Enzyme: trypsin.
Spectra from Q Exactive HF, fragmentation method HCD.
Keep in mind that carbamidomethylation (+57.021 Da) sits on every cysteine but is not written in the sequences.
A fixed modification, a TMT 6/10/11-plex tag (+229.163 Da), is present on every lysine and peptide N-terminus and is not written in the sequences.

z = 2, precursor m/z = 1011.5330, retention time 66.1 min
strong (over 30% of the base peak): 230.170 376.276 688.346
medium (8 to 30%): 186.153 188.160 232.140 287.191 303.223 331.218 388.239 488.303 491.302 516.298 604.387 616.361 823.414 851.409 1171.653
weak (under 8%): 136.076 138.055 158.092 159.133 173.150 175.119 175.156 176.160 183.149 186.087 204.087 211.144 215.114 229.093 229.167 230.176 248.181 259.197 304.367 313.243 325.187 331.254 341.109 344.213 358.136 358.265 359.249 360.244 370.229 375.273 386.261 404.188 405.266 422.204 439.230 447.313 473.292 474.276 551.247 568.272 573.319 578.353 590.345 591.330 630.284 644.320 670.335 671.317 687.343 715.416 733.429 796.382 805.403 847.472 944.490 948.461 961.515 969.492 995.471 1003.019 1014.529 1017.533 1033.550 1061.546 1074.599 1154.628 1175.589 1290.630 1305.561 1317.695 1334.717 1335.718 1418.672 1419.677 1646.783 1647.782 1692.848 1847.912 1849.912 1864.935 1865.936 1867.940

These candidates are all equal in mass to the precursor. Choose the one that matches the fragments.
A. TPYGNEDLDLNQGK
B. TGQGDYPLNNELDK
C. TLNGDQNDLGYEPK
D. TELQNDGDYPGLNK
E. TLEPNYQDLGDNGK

B (TGQGDYPLNNELDK). The counts of b and y ions that match are 4 for A, 20 for B, 3 for C, 4 for D and 3 for E.

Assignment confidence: 0.99
Interpreted peaks: y1 (376.276), y2 (491.302), y3 (604.387), y4 (733.429), y5 (847.472), y6 (961.515), y7 (1074.599), y8 (1171.653), y9 (1334.717), b1 (331.218), b2 (388.239), b3 (516.298), b4 (573.319), b5 (688.346), b6 (851.409), b7 (948.461), b8 (1061.546), b9 (1175.589), b11 (1418.672), b13 (1646.783), y1-H2O (358.265), y1-NH3 (359.249), y2-H2O (473.292), y2-NH3 (474.276), y4-H2O (715.416), y6-NH3 (944.490), y8-NH3 (1154.628), y9-NH3 (1317.695), b2-H2O (370.229), b5-H2O (670.335), b5-NH3 (671.317), a1 (303.223), a2 (360.244), a3 (488.303), a6 (823.414), a8 (1033.550), precursor-NH3^2 (1003.019), int. GQ-CO (158.092), int. PL-CO (183.149), int. GQ (186.087), int. PL (211.144), int. NN (229.093), int. PLN (325.187), int. NNE (358.136), int. PLNN (439.230), int. PLNNE (568.272), immonium Y (136.076), tag ion (230.170), y9 iso1 (1335.718), b11 iso1 (1419.677), b13 iso1 (1647.782)